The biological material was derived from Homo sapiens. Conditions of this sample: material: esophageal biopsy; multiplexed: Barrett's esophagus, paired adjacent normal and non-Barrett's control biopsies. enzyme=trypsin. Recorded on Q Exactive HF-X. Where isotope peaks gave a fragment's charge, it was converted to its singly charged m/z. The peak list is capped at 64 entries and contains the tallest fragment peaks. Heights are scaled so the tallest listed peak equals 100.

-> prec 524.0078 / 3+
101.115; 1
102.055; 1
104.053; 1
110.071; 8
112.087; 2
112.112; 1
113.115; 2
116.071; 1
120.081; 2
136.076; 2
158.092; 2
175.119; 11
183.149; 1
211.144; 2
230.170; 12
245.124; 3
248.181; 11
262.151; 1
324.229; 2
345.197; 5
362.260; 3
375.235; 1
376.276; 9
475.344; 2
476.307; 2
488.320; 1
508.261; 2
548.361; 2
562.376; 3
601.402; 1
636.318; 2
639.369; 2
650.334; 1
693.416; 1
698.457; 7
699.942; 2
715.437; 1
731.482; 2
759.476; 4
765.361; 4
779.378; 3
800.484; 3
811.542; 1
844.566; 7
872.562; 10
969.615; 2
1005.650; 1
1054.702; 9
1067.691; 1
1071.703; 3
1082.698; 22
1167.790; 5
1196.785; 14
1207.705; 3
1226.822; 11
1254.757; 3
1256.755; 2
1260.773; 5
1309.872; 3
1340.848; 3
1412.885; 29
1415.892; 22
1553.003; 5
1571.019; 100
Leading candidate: [TMT6plex]-DGK[TMT6plex]LPLLLSR
Reliability: firm, 99%
Alternative assignments: none
Modifications: a TMT 6/10/11-plex tag on the N-terminus and a TMT 6/10/11-plex tag on K3
Bond coverage: 8 of 9
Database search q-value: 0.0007
From protein: Cytosolic purine 5'-nucleotidase (NT5C2, P49902)
Location: 229-238
Organism: Homo sapiens
Observed mass: 1569.002 Da
Order not fixed by the main ion series: G2-K3
Fragment matches: 1082.698 is b6, 230.170 is whole tag, 175.119 is y1, 872.562 is b4, 1054.702 is a6, 698.457 is y6, 844.566 is a4, 345.197 is b1, 759.476 is b3, 245.124 is y2-NH3, 731.482 is a3, 158.092 is y1-NH3, 969.615 is b5, 112.087 is immonium R-NH3, 476.307 is b5-H2O(2+), 811.542 is y7, 488.320 is y4, 375.235 is y3, 262.151 is y2, 601.402 is y5